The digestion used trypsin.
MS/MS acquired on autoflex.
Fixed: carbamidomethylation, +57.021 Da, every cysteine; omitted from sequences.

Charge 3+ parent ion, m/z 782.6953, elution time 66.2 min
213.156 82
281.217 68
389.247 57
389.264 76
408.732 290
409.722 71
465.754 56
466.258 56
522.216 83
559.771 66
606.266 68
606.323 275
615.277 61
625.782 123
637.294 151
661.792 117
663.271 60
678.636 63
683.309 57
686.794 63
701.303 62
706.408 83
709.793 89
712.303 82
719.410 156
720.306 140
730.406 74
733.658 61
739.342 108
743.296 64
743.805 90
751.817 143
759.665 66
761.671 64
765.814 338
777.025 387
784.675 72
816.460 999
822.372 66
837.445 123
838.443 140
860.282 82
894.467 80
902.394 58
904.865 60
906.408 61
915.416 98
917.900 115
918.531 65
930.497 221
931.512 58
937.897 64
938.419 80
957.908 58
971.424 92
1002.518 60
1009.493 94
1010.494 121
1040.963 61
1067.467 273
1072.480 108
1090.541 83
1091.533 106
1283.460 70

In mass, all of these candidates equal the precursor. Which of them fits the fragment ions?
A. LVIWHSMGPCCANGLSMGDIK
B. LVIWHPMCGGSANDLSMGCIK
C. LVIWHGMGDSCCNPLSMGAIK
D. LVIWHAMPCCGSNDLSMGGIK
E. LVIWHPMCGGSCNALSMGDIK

Option C: LVIWHGMGDSCCNPLSMGAIK. b and y ions with a match: 3 for A, 3 for B, 16 for C, 3 for D and 3 for E.

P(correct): 99%
Ions assigned:
- 213.156: b2
- 408.732: y8 2+
- 465.754: y9 2+
- 466.258: y9 2+ iso1
- 606.323: y6
- 625.782: y11 2+
- 706.408: b6
- 719.410: y7
- 765.814: b13 2+
- 777.025: parent-NH3 3+
- 816.460: y8
- 837.445: b7
- 894.467: b8
- 917.900: y17 2+
- 930.497: y9
- 971.424: b17-NH3 2+
- 1009.493: b9
- 1067.467: y19 2+
- 1090.541: y10